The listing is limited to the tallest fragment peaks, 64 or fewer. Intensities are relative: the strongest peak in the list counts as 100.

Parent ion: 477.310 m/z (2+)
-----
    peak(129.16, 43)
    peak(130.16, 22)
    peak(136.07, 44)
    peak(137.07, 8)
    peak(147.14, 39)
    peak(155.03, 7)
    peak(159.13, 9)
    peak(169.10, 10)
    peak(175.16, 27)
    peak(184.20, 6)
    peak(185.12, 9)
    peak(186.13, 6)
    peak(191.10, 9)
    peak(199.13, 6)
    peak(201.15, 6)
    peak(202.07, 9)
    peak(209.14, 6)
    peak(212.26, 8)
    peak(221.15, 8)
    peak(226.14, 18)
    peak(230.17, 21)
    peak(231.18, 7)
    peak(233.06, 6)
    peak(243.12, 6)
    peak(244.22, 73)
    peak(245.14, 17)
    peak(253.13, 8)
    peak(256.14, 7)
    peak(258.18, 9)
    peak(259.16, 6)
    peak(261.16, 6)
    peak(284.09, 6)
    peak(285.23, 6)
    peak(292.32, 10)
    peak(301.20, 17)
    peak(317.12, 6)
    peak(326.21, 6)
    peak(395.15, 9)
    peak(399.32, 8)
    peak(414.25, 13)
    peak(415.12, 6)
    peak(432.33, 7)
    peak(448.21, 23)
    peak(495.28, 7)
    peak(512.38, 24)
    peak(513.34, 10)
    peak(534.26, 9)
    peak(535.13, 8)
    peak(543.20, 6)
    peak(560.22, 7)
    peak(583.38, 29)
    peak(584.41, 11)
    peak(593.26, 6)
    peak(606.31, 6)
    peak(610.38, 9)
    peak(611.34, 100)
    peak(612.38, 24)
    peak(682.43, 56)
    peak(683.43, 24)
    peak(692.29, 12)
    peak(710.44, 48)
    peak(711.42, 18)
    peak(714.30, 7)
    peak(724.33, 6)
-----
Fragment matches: y1 +K 147.14 | y2 +P 244.22 | b3 +LRE 399.32 | b4 +L 512.38 | b5 +V 611.34 | b6 +V 710.44 | y1-H2O 129.16 | y2-H2O 226.14 | y3-NH3 326.21 | b2-NH3 253.13 | b4-NH3 495.28 | a5 583.38 | b4 13C 513.34 | b5 13C 612.38 | b6 13C 711.42
Peptide candidates:
#1 LRELVVPK (0.85)
Modifications: none
Formula: C44H80N12O11
Explained intensity: 45%
Bond coverage: 5 of 7
Order not shown by the fragments: L1-E3

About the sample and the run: The sample was obtained from Mus musculus. The sample: material: spinal cord lysate; extract: SDS-PAGE gel slice, in-gel trypsin digest. Measured on Orbitrap Fusion Lumos. MS2 resolution: low (0.5 m/z tolerance).